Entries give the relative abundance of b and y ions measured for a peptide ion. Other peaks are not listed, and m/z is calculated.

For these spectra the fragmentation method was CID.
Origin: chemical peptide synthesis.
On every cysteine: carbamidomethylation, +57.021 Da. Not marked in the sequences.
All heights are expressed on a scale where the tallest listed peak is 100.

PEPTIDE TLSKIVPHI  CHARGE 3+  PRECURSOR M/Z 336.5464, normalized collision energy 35
132.10 1 y1
183.61 1 y3++
215.14 14 b2
233.14 1 y4++
269.16 1 y2
272.18 1 b5++
289.69 2 y5++
302.17 1 b3
321.71 10 b6++
353.73 1 y6++
366.21 22 y3
370.24 1 b7++
397.25 100 y7++
430.27 2 b4
438.77 4 b8++
453.79 14 y8++
465.28 3 y4
543.35 2 b5
578.37 3 y5
642.42 1 b6
706.46 1 y6
739.47 1 b7
793.49 1 y7

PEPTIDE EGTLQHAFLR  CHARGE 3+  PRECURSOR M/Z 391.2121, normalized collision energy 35
144.61 1 y2++
175.12 3 y1
187.07 3 b2
253.66 1 y4++
288.12 10 b3
288.20 10 y2
322.19 100 y5++
369.18 4 b7++
386.22 27 y6++
401.20 1 b4
435.27 6 y3
442.72 72 b8++
442.76 72 y7++
493.28 18 y8++
499.26 1 b9++
506.31 6 y4
521.79 3 y9++
529.26 2 b5
643.37 1 y5

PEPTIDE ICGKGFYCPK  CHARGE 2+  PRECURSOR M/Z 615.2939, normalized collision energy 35
244.17 15 y2
274.12 22 b2
331.14 7 b3
332.17 1 b6++
386.18 2 y6++
404.20 11 y3
413.70 1 b7++
450.23 2 y7++
459.24 7 b4
478.74 12 y8++
493.71 1 b8++
516.26 3 b5
542.24 1 b9++
558.75 100 y9++
567.26 12 y4
663.33 7 b6
714.33 14 y5
771.35 79 y6
826.39 9 b7
899.44 9 y7
956.47 81 y8
986.42 27 b8
1083.47 1 b9
1116.50 3 y9

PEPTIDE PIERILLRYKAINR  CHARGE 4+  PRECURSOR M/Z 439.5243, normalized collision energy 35
145.08 1 y2++
175.12 2 y1
201.13 1 y5+++
201.63 1 y3++
211.14 1 b2
237.15 1 y4++
248.65 2 b4++
289.16 2 y2
301.19 1 y5++
305.19 1 b5++
331.22 1 b8+++
340.19 1 b3
345.21 1 y8+++
361.73 1 b6++
382.72 1 y6++
382.91 1 y9+++
385.57 1 b9+++
402.25 2 y3
418.27 1 b7++
420.60 3 y10+++
428.27 4 b10+++
460.77 1 y7++
472.64 9 y11+++
489.65 2 b12+++
496.29 1 b4
496.32 1 b8++
515.65 68 y12+++
517.32 6 y8++
527.66 1 b13+++
553.35 100 y13+++
573.86 2 y9++
601.38 1 y5
609.37 1 b5
630.40 3 y10++
641.90 3 b10++
677.42 1 b11++
708.45 1 y11++
722.46 1 b6
733.96 1 b12++
764.44 1 y6
790.99 1 b13++
835.54 1 b7
920.54 1 y7

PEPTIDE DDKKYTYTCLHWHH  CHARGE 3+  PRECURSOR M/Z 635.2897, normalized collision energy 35
231.06 1 b2
240.11 1 y3++
244.13 4 b4++
293.14 1 y2
308.64 2 y4++
359.16 3 b3
365.18 2 y5++
376.18 3 b6++
445.20 3 y6++
479.21 10 y3
487.25 7 b4
495.72 5 y7++
508.24 5 b8++
577.25 12 y8++
588.26 7 b9++
616.27 22 y4
627.78 100 y9++
650.31 3 b5
709.31 11 y10++
713.33 9 b11++
729.36 5 y5
751.36 5 b6
773.36 21 y11++
806.37 9 b12++
837.40 2 y12++
874.90 48 b13++
889.39 4 y6
894.92 1 y13++
914.43 4 b7
990.44 2 y7
1015.47 1 b8
1153.50 1 y8
1175.50 1 b9
1288.59 1 b10
1425.65 1 b11
1611.73 1 b12

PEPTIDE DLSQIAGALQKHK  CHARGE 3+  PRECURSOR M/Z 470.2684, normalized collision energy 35
147.11 1 y1
229.12 12 b2
284.17 1 y2
316.15 1 b3
327.21 1 y5++
362.73 1 y6++
391.24 3 y7++
412.27 1 y3
426.76 6 y8++
444.21 1 b4
483.30 6 y9++
540.33 1 y4
547.33 9 y10++
557.29 1 b5
590.84 100 y11++
628.33 1 b6
631.85 1 b12++
647.39 1 y12++
653.41 1 y5
685.35 1 b7
724.45 1 y6
756.39 1 b8
852.51 1 y8
997.53 1 b10

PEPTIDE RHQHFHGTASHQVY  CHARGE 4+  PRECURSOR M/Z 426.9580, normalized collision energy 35
182.08 19 y1
187.10 1 b4+++
211.62 1 b3++
236.12 1 b5+++
273.64 1 y4++
280.15 1 b4++
281.15 5 y2
281.81 2 b6+++
294.17 2 b2
300.82 1 b7+++
333.83 1 y9+++
352.67 32 y6++
358.18 3 b9+++
403.20 1 y7++
422.21 1 b6++
422.23 1 b3
431.71 1 y8++
432.87 7 b11+++
450.72 2 b7++
471.22 3 y12+++
475.56 95 b12+++
500.24 1 y9++
501.24 2 b8++
508.58 100 b13+++
536.76 1 b9++
546.27 1 y4
559.28 1 b4
573.77 1 y10++
580.28 2 b10++
633.30 3 y5
642.30 1 y11++
648.81 5 b11++
704.34 2 y6
706.33 2 y12++
706.35 2 b5
712.84 1 b12++
762.37 1 b13++
805.38 1 y7
843.41 1 b6
862.41 1 y8
1001.48 1 b8
1072.52 1 b9

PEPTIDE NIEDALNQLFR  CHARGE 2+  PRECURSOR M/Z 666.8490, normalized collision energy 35
228.13 19 b2
322.19 64 y2
339.19 1 y5++
357.18 13 b3
395.73 1 y6++
431.25 1 y7++
435.27 30 y3
472.20 10 b4
488.76 1 y8++
543.24 22 b5
553.29 16 y9++
563.33 26 y4
609.83 9 y10++
656.33 34 b6
677.37 76 y5
770.37 13 b7
790.46 42 y6
861.49 21 y7
898.43 16 b8
976.52 49 y8
1011.51 48 b9
1105.56 100 y9
1158.58 23 b10
1218.65 1 y10

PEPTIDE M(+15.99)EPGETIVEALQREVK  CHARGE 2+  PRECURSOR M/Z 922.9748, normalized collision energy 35
277.09 1 b2
374.14 1 b3
375.22 1 y3
431.16 1 b4
531.32 4 y4
536.31 1 y9++
560.20 3 b5
643.38 4 y11++
659.38 6 y5
661.25 4 b6
707.90 2 y12++
735.87 2 b13++
736.41 2 y13++
772.47 9 y6
774.33 6 b7
784.94 100 y14++
800.39 11 b14++
843.50 18 y7
849.92 12 b15++
873.40 7 b8
972.55 12 y8
1002.44 4 b9
1071.62 16 y9
1073.48 4 b10
1184.70 6 y10
1186.57 3 b11
1285.75 14 y11
1314.62 2 b12
1414.79 1 y12
1470.73 2 b13
1471.81 3 y13
1568.86 7 y14
1599.77 7 b14
1697.91 1 y15
1698.84 2 b15